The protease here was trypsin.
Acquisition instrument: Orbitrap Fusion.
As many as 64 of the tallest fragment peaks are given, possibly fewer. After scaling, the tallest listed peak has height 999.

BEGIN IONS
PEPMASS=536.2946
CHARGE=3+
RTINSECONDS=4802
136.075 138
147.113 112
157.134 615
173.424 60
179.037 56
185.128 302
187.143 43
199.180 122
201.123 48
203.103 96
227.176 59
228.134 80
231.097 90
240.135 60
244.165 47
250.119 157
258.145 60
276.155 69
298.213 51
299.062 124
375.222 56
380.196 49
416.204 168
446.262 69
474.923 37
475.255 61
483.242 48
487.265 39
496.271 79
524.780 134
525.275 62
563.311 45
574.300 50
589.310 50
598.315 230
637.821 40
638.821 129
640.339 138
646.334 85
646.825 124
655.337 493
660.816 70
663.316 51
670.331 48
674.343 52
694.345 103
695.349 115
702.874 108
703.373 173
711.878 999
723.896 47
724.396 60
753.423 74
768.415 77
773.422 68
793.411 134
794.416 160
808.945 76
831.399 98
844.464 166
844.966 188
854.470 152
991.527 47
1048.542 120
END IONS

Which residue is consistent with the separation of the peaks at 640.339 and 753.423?
Difference 113.084, in line with leucine or isoleucine (L/I) (residue mass 113.084).

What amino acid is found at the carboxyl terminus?
K, that is, lysine.

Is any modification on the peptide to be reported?
Nope.

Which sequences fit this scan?
ALLNFGHTLGHAVEK, 99%

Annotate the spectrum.
711.878 y13++
157.134 a2
655.337 y12++
185.128 b2
598.315 y11++
703.373 y13-NH3++
854.470 y8
640.339 y6
524.780 y10++
646.825 y12-NH3++
199.180 internal LL-CO
1048.542 y10
147.113 y1
702.874 y13-H2O++
646.334 y12-H2O++
228.134 internal LN
496.271 y9++
768.415 y14++
753.423 y7
446.262 y4
276.155 y2
475.255 y13+++ isotope
258.145 y2-H2O
227.176 internal LL
375.222 y3
298.213 b3
589.310 y11-H2O++
991.527 y9
487.265 y9-H2O++
474.923 y13+++